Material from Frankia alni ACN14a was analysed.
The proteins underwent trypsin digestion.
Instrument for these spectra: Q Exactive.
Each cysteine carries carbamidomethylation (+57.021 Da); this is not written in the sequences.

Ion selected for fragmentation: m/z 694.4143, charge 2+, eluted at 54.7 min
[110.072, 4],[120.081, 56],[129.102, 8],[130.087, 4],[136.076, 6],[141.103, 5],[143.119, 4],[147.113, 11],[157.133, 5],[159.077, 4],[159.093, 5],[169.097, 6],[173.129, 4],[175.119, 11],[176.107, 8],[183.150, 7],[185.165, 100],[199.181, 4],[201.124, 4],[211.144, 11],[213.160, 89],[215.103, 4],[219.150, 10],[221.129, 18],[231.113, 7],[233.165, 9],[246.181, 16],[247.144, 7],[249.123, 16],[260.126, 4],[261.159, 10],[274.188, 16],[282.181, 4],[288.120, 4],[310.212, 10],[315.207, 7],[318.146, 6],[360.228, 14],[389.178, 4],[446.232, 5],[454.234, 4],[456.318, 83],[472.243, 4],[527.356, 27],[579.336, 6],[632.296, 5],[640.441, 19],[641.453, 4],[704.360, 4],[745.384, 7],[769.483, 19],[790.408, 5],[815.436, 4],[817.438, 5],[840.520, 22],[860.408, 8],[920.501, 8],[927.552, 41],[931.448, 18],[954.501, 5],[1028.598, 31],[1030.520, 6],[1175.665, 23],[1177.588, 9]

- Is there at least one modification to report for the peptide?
  No reportable modification.

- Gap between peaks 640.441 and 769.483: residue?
  The separation is 129.042, consistent with glutamate (E) at residue mass 129.043.

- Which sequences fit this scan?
  1. VLFTSAELAPIVK (99%)

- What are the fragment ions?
  185.17 a2; 213.16 b2; 456.32 y4; 120.08 imm(F); 927.55 y9; 1028.60 y10; 527.36 y5; 1175.67 y11; 840.52 y8; 769.48 y7; 640.44 y6; 221.13 internal FT-CO; 246.18 y2; 249.12 internal FT; 360.23 b3; 147.11 y1; 211.14 internal PI; 310.21 internal PIV; 261.16 internal LF; 233.17 internal LF-CO; 129.10 y1-H2O; 183.15 internal PI-CO; 231.11 internal FT-H2O; 579.34 y11-H2O++; 169.10 internal AP; 141.10 internal AP-CO; 282.18 internal LAP; 159.08 internal SA; 260.13 internal TSA; 130.09 y1-NH3; 288.12 internal SAE
Probably co-isolated: LVFVADLADGDVR, charge 2, m/z 695.37; its peaks: 175.12 y1; 274.19 y2; 446.23 y4; 632.30 y6; 745.38 y7; 860.41 y8; 931.45 y9; 1030.52 y10; 1177.59 y11